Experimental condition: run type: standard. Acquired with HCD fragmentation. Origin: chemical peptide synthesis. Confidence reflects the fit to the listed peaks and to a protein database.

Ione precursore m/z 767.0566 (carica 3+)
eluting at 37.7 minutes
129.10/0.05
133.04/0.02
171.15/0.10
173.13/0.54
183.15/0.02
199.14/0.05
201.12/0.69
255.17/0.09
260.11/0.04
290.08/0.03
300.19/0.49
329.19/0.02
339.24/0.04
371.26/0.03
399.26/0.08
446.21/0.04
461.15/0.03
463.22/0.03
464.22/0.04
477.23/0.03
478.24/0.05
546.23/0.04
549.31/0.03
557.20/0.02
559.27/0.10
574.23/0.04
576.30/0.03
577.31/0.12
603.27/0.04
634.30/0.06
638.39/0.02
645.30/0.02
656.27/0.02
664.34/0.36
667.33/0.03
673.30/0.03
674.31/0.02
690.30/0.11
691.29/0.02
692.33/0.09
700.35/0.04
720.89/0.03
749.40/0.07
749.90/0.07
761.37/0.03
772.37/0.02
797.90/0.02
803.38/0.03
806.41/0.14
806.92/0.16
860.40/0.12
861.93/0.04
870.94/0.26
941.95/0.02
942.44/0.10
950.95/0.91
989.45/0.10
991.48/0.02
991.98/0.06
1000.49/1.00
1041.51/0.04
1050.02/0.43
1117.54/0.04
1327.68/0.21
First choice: SLVVC(cam)ENGLPIKEGLSC(cam)NGPR, probability 0.99
Modifications: carbamidomethylation on C5 and carbamidomethylation on C17
Molecular formula: C96H163N29O32S2
Mass error: +0.8 ppm
Share of listed intensity explained: 86%
Bond coverage: 14 of 20
Neutral mass: 2298.148 Da
Residues whose order the peaks leave open: S1-L2, N7-G8, P10-I11, C17-N18, G19-R21
Fragment matches:
329.19  y3
603.27  y5
690.30  y6
803.38  y7
860.40  y8
989.45  y9
1117.54  y10
559.27  y10²⁺
1327.68  y12
664.34  y12²⁺
720.89  y13²⁺
806.41  y15²⁺
870.94  y16²⁺
950.95  y17²⁺
1000.49  y18²⁺
667.33  y18³⁺
1050.02  y19²⁺
700.35  y19³⁺
201.12  b2
300.19  b3
399.26  b4
797.90  y15-NH3²⁺
861.93  y16-H2O²⁺
941.95  y17-H2O²⁺
942.44  y17-NH3²⁺
991.48  y18-H2O²⁺
991.98  y18-NH3²⁺
1041.51  y19-NH3²⁺
173.13  a2
371.26  a4
171.15  VV-CO internal
199.14  VV internal
260.11  VC(cam) internal
290.08  C(cam)E internal
339.24  PIK internal
461.15  C(cam)ENG internal
638.39  PIKEGL internal
133.04  C(cam) immonium
806.92  y15²⁺ 13C